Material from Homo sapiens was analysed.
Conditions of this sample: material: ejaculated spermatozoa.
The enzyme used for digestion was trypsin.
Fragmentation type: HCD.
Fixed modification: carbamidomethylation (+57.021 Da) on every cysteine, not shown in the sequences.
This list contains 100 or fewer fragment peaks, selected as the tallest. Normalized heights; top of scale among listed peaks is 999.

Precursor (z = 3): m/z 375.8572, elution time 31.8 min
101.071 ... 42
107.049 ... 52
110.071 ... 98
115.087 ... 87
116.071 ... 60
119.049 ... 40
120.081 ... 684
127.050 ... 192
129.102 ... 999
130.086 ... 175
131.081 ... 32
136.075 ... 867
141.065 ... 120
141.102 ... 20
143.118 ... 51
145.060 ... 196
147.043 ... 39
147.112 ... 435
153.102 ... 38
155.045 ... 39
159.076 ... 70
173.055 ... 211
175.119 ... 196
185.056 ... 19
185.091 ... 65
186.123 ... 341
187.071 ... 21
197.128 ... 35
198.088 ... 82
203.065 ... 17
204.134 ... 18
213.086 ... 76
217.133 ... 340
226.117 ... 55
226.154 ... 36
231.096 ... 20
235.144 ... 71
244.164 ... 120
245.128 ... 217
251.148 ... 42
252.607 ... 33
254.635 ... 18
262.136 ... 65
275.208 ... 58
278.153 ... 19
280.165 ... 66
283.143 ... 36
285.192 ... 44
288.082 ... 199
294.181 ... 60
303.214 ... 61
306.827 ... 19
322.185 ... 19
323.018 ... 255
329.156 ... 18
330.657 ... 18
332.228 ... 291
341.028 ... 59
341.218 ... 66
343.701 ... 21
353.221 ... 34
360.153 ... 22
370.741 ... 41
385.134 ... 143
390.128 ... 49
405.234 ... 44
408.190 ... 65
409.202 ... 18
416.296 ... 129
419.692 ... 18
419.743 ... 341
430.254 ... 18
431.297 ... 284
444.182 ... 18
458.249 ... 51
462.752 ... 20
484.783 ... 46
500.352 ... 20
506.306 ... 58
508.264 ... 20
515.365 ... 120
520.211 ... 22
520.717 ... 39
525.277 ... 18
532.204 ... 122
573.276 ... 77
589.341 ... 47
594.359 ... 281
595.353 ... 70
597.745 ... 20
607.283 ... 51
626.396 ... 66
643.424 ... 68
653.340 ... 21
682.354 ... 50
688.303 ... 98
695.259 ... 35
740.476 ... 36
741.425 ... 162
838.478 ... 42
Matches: {"N[Deamidated]GDPFYVGKK": "99%"}
Modified residues: deamidation on N1 | Chemical formula: C52H76N12O16 | Error: -0.4 ppm | Matched intensity: 64% | Organism: Homo sapiens | Residues whose order the peaks leave open: N1-G2
Peaks accounted for: 120.081 -> Imm-F, 129.102 -> y(1)-H2O, 130.086 -> y(1)-NH3, 136.075 -> Imm-Y, 145.060 -> a(2), 147.112 -> y(1), 155.045 -> b(2)-H2O, 173.055 -> b(2), 185.091 -> int DP-CO, 186.123 -> int GK, 213.086 -> int DP, 217.133 -> int PF-CO, 245.128 -> int PF, 275.208 -> y(2), 280.165 -> y(7)+++, 285.192 -> int VGK, 288.082 -> b(3), 332.228 -> y(3), 360.153 -> int DPF, 385.134 -> b(4), 408.190 -> int PFY, 419.743 -> y(7)++, 431.297 -> y(4), 532.204 -> b(5), 594.359 -> y(5), 695.259 -> b(6), 741.425 -> y(6), 838.478 -> y(7)